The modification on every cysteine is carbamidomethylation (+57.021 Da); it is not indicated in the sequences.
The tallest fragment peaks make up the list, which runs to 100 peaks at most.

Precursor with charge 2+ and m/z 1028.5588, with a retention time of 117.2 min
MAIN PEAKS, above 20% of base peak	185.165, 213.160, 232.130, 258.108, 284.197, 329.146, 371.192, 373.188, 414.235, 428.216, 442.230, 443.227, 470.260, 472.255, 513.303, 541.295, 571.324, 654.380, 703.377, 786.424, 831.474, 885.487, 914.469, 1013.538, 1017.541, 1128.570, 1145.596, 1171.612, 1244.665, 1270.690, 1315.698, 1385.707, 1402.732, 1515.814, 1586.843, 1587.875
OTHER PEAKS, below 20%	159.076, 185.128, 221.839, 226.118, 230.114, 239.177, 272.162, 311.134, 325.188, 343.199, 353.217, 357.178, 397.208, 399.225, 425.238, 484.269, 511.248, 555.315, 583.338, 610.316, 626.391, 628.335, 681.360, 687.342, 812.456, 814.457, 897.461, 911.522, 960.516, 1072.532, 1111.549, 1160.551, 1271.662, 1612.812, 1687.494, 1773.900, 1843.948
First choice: IVAN(deam)AAISAVQGEKPQFVVN
Confidence: 0.99
Competing matches: none
Chemical formula: C92H150N24O29
Calculated monoisotopic mass: 2055.1001 Da
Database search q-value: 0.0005
Protein: Putative 2-hydroxyacid dehydrogenase SAV2305 (SAV2305, Q99RW8)
Neutral mass: 2055.103 Da
Order not fixed by the main ion series: I1-V2, P15-V18, V19-N20
Ions assigned: 159.076: int. SA, 185.128: int. AI, 185.165: a2, 213.160: b2, 226.118: int. PQ, 232.130: y2, 258.108: int. AN(deam)A, 272.162: int. AIS, 284.197: b3, 329.146: int. AN(deam)AA, 343.199: int. AAIS, 357.178: int. VAN(deam)A, 371.192: int. N(deam)AAI, 373.188: int. PQF, 399.225: b4, 443.227: int. QGEK, 470.260: b5, 472.255: int. PQFV, 513.303: a6, 541.295: b6, 571.324: int. PQFVV, 626.391: a7, 654.380: b7, 703.377: y6, 812.456: b9, 831.474: y7, 911.522: b10, 960.516: y8, 1017.541: y9, 1128.570: y10-NH3, 1145.596: y10, 1244.665: y11, 1315.698: y12, 1385.707: y13-NH3, 1402.732: y13, 1515.814: y14, 1586.843: y15, 1843.948: y18

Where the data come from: Species of origin: Staphylococcus aureus. The sample: material: cytoplasmic proteins; method: label-free nanoLC-MS/MS. For digestion, trypsin was used.